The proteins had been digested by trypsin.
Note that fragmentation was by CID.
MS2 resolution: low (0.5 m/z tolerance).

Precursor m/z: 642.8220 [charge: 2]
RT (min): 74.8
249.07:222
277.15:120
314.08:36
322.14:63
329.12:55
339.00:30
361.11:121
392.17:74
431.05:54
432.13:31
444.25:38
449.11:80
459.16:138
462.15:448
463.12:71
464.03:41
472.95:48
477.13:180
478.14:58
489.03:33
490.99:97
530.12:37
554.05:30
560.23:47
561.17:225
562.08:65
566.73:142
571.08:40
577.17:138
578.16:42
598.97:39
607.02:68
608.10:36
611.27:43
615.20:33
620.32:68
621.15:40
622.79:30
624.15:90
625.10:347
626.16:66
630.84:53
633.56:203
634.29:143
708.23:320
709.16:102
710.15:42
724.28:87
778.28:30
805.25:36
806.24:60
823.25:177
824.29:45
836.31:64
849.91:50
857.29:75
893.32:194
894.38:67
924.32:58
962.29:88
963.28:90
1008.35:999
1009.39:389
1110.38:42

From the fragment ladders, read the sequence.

Charge 2+ and m/z 642.8220 put the neutral mass of the precursor at 1283.629 Da.

y series read C-terminus first; origin at water plus a proton (19.018):
y2 361.11: +342.09 = a gap, perhaps R + W
y3 462.15: +101.04 = T
y4 561.17: +99.02 = V
y5 708.23: +147.06 = F
y6 836.31: +128.08 = K/Q
y7 893.32: +57.01 = G
y8 1008.35: +115.03 = D
Last y -> MH+ (whole peptide): 276.29 = a gap, perhaps E + F, or E + M(+15.99), or L/I + Y

b series, read from the N-terminus, starting from a proton (1.007):
b2 277.15: +276.14 = a gap, perhaps E + F, or E + M(+15.99), or L/I + Y
b3 392.17: +115.02 = D
b4 449.11: +56.94 = G
b5 577.17: +128.06 = K/Q
b6 724.28: +147.11 = F
b7 823.25: +98.97 = V
b8 924.32: +101.07 = T
b9 1110.38: +186.06 = W
Taking water and the last b ion from MH+ leaves 156.25 = R

Sequence with mass gaps: [gap 276.14]DG(K/Q)FVTWR.

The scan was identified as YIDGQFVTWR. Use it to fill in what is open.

YI accounts for the 276.14 gap (calc. 276.147).
Peptide mass: 1283.630 Da (calculated).

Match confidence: confident, 99%
Peaks accounted for: 249.07 is a2, 277.15 is b2, 361.11 is y2, 392.17 is b3, 431.05 is b4-H2O, 449.11 is b4, 462.15 is y3, 463.12 is y3 iso1, 560.23 is b5-NH3, 561.17 is y4, 562.08 is y4 iso1, 577.17 is b5, 578.16 is b5 iso1, 633.56 is precursor-H2O++, 708.23 is y5, 709.16 is y5 iso1, 724.28 is b6, 805.25 is b7-H2O, 806.24 is b7-NH3, 823.25 is b7, 824.29 is b7 iso1, 836.31 is y6, 893.32 is y7, 894.38 is y7 iso1, 924.32 is b8, 1008.35 is y8, 1009.39 is y8 iso1, 1110.38 is b9